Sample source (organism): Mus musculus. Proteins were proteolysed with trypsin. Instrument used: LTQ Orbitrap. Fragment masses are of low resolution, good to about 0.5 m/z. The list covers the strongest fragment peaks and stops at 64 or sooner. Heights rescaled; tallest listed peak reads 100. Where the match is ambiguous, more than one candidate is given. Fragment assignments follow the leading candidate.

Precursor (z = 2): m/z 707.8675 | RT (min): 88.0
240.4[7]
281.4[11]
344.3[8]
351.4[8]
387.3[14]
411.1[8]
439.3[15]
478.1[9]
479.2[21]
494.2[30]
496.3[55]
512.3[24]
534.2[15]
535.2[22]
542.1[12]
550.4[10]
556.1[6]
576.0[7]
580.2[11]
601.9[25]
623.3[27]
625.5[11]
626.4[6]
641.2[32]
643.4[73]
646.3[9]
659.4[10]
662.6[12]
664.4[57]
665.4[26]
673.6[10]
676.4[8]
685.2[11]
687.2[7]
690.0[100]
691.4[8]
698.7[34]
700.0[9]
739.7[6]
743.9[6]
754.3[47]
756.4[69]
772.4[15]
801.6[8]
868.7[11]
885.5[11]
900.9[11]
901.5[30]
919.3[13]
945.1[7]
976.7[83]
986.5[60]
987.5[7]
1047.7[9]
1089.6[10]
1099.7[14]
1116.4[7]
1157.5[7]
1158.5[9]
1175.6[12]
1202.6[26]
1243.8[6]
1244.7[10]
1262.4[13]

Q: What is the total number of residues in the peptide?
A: Residue count: 11.

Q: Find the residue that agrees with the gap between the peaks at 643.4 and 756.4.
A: Taking the difference yields 113.0, in agreement with leucine or isoleucine (L/I), residue mass 113.1.

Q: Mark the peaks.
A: y5 = 643.4; y6 = 756.4; y8 = 986.5; y4 = 496.3; b6-H2O = 754.3; parent-H2O++ = 698.7; b5-H2O = 641.2; y8++ = 494.2; b7-H2O = 901.5; b4-H2O = 512.3; y4-NH3 = 479.2; b6 = 772.4; y9 = 1099.7; b7 = 919.3; b10 = 1262.4; b9 = 1175.6; y7 = 885.5; b10-H2O = 1244.7; b5 = 659.4; y9++ = 550.4; b8 = 1047.7; b9-NH3 = 1158.5; b3-H2O = 411.1; y8 isotope = 987.5; b9-H2O = 1157.5; y2 = 240.4

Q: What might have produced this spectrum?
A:
* EWLTELFQQSK(+6) (prob. 0.99)

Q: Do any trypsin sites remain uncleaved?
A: No.

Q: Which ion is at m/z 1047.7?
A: Identity of m/z 1047.7: b8 - the first 8 residues (EWLTELFQ), charge 1+.

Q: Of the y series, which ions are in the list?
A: y2, y4, y5, y6, y7, y8 and y9.